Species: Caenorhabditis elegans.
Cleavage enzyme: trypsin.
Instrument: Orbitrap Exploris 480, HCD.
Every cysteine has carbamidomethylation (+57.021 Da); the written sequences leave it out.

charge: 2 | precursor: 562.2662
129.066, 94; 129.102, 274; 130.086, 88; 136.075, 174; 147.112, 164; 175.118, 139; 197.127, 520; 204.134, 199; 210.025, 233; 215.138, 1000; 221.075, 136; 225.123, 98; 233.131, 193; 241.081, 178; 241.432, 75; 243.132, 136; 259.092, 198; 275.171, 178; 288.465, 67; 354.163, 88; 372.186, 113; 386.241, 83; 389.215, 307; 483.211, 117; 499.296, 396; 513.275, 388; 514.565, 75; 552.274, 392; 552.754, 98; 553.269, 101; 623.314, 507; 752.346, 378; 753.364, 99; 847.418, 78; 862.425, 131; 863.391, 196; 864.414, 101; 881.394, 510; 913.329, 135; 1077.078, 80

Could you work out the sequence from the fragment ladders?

Precursor m/z = 562.2662, charge = 2+, neutral mass = 1122.518 Da.

y series | from C-terminus | start H2O + H+ (19.018):
y1 147.112: +128.094 = K
y2 204.134: +57.022 = G
y3 275.171: +71.037 = A
y4 389.215: +114.044 = N
y5 552.274: +163.059 = Y
y6 623.314: +71.040 = A
y7 752.346: +129.032 = E
y8 881.394: +129.048 = E
Remainder from the last y ion to MH+: 242.13 = possibly E + L/I, or K + N (order not shown)

Sequence with mass gaps: [242.13 Da]EEAYNAGK.

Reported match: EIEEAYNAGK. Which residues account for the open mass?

Gap 242.13 -> EI (242.127)
Total: 1122.519 Da calculated, 1122.518 Da from the precursor.

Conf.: very strong, 99%
Fragment annotation:
- 129.066: int. AG
- 129.102: y1-H2O+
- 130.086: y1-NH3+
- 136.075: imm Y
- 147.112: y1+
- 204.134: y2+
- 215.138: a2+
- 225.123: b2-H2O+
- 241.081: int. EE-H2O
- 243.132: b2+
- 259.092: int. EE
- 275.171: y3+
- 354.163: b3-H2O+
- 372.186: y4-NH3+
- 389.215: y4+
- 483.211: b4-H2O+
- 552.274: y5+
- 623.314: y6+
- 752.346: y7+
- 863.391: y8-H2O+
- 881.394: y8+